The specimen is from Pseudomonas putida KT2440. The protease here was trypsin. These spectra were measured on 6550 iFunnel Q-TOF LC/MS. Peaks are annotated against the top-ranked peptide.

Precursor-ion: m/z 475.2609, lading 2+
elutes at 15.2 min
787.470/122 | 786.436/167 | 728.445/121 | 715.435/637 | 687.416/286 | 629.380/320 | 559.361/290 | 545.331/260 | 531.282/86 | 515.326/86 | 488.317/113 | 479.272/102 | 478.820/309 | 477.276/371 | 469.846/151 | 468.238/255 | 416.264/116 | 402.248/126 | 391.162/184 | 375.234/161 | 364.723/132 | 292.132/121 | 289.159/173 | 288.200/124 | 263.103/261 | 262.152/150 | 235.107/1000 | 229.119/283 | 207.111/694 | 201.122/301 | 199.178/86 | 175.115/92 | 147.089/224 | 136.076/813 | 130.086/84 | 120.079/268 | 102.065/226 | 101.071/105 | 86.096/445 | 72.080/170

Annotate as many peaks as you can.
ion	m/z
y2	262.152
y3	375.234
y4	488.317
y5	559.361
y6	687.416
b2	263.103
b3	391.162
a2	235.107
L/I immonium	86.096
Q immonium	101.071
F immonium	120.079

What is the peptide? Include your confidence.
#1 DFQALLSR, 0.90

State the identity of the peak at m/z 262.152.
The annotation at m/z 262.152 is y2, which stands for the last 2 residues (SR), charge 1+.

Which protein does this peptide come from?
Chorismatase FkbO/Hyg5-like N-terminal domain-containing protein (PP_3784, Q88GE0), residues 76 to 83.

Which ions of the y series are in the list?
y2, y3, y4, y5 and y6.